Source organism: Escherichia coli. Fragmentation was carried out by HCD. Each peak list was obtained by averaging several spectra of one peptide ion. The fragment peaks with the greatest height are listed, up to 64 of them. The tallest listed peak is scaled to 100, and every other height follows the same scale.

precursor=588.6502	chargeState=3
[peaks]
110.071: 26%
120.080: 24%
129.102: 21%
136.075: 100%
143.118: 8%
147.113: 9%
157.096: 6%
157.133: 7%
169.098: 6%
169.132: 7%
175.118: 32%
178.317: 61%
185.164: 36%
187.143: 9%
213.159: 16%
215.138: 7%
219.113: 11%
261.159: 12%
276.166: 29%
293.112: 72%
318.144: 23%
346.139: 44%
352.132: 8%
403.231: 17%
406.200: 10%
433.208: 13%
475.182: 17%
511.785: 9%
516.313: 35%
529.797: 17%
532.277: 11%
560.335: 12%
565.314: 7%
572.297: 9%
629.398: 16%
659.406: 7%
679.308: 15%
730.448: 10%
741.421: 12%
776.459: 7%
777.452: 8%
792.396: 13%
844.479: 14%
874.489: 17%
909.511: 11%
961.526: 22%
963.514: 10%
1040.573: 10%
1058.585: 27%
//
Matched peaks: 136.075 is imm. Y; 175.118 is y1; 185.164 is a2; 213.159 is b2; 352.132 is GMY internal; 403.231 is y3; 516.313 is y4; 529.797 is y10++; 565.314 is y11++; 629.398 is y5; 730.448 is y6; 874.489 is y8; 961.526 is y9; 1040.573 is y10-H2O; 1058.585 is y10
Best candidate: IVGMYAAPSGSTLLIDR (99%)
Modified residues: none
Elemental formula: C78H130N20O24S
Theoretical neutral mass: 1762.9288 Da
Share of listed intensity explained: 40%
Bond coverage: 10 of 16
From protein: Constitutive lysine decarboxylase (ldcC, P52095)
Taxon: Escherichia coli
Residues the ladder does not order: I1-V2, G3-A6, G10-S11, I15-D16